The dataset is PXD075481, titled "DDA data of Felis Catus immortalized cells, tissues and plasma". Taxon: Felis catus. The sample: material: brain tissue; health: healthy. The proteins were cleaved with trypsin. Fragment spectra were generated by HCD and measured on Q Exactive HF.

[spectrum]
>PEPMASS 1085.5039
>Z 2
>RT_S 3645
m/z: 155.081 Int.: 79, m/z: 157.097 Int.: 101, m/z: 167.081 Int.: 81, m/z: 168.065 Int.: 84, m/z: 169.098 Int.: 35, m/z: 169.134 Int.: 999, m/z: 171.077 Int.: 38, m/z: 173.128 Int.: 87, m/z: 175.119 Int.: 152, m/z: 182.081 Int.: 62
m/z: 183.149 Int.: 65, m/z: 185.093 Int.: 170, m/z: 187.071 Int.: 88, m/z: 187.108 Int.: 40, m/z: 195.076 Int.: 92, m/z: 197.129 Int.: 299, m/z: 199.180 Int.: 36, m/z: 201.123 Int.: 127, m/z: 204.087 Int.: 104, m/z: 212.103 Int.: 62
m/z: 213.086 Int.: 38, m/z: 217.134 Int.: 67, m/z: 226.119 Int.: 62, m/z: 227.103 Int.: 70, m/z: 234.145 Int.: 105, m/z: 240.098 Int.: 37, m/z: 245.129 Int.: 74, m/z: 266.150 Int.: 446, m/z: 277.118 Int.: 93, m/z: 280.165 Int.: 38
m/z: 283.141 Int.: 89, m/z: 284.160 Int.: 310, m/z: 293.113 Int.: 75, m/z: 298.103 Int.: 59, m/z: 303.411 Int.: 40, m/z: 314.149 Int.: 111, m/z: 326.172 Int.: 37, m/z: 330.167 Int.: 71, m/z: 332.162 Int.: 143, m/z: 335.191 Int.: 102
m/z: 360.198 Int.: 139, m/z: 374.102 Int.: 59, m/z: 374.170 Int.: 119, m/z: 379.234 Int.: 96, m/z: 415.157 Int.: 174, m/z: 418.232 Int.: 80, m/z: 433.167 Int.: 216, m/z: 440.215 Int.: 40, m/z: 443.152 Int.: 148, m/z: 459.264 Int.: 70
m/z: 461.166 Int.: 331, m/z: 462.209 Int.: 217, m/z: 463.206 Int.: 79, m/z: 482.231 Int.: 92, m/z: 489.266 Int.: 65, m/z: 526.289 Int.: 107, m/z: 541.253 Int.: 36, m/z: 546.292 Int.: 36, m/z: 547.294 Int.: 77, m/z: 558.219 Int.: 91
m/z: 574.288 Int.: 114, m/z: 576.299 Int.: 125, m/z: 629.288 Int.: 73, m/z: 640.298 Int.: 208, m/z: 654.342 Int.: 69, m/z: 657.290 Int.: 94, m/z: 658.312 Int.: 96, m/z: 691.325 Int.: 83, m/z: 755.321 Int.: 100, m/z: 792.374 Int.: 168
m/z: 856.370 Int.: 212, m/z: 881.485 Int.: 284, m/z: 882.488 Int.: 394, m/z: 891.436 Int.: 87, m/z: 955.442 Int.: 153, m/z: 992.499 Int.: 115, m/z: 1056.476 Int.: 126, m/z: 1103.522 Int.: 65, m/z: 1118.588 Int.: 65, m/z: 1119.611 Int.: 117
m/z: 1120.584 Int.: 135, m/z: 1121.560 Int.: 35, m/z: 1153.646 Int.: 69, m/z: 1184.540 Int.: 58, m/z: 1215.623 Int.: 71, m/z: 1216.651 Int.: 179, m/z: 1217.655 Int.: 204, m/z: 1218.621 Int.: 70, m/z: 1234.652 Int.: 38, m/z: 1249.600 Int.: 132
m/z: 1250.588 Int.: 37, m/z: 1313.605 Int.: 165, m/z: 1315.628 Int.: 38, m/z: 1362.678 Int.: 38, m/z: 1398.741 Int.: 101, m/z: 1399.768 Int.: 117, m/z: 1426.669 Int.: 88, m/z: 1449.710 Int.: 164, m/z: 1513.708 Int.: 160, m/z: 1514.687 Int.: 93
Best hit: [-17.0265]-QDSFPVSLEQTVTDSAM[+15.9949]TSK, 99%
Mass error: +6.9 ppm | Explained intensity: 26% | Protein: Microtubule-associated protein (MAP2, A0ABI7YUH5) | Protein positions: 661-680 | Observed mass: 2168.993 Da | Residues whose order the peaks leave open: Q1-F4, S15-A16, S19-K20
Assignments: 234.145 y2, 335.191 y3, 418.232 y4-CH4SO, 443.152 b4-H2O, 461.166 b4, 482.231 y4, 489.266 y5-CH4SO, 558.219 b5, 576.299 y6-CH4SO, 629.288 a6, 640.298 y6, 657.290 b6, 691.325 y7-CH4SO, 755.321 y7, 792.374 y8-CH4SO, 856.370 y8, 891.436 y9-CH4SO, 955.442 y9, 1056.476 y10, 1184.540 y11, 1313.605 y12, 1362.678 y13-CH4SO, 1426.669 y13, 1449.710 y14-CH4SO, 1513.708 y14